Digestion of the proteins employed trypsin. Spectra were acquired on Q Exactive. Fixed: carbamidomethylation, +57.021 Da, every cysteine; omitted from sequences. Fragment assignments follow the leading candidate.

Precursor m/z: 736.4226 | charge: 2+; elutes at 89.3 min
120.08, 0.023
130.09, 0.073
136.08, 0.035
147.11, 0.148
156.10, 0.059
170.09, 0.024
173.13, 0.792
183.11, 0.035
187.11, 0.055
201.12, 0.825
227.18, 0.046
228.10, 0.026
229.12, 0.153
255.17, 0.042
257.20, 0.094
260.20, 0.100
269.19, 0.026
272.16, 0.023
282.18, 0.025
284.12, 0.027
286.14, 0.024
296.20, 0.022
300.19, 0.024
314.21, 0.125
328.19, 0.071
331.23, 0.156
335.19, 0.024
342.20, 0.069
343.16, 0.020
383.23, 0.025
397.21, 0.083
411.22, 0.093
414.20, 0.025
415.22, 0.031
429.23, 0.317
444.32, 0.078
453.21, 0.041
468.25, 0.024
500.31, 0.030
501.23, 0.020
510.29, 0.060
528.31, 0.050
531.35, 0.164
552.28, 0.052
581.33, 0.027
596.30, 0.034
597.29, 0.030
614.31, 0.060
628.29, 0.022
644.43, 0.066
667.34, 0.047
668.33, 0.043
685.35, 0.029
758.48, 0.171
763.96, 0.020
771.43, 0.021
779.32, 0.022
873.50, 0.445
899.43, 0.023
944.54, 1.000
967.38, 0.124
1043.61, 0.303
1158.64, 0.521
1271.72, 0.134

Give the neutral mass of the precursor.
First m/z − 1.00728, then × 2: 1470.831 Da.

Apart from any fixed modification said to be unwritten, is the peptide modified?
The answer is no.

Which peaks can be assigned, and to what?
y1 = 147.11, y2 = 260.20, y3 = 331.23, y4 = 444.32, y5 = 531.35, y6 = 644.43, y7 = 758.48, y8 = 873.50, y9 = 944.54, y10 = 1043.61, y11 = 1158.64, y12 = 1271.72, b2 = 201.12, b3 = 314.21, b4 = 429.23, b5 = 528.31, y1-NH3 = 130.09, b2-H2O = 183.11, b3-H2O = 296.20, b4-H2O = 411.22, b5-H2O = 510.29, b6-H2O = 581.33, a2 = 173.13, a5 = 500.31, internal-LL = 227.18, internal-LD = 229.12, internal-SLA = 272.16, internal-DVA = 286.14, internal-LDV = 328.19, internal-LLD = 342.20, internal-DNL = 343.16, internal-ADNL = 414.20

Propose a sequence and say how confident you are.
SLLDVADNLSLAIK
Posterior probability: 0.99
Next best: none found

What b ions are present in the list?
b2, b3, b4 and b5.

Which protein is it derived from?
GrpE protein homolog (PF3D7_1124700, Q8IIB6), residues 196 to 209.

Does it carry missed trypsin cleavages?
There are none.

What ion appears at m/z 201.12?
At m/z 201.12: b2, corresponding to the first 2 residues (SL), charge 1+.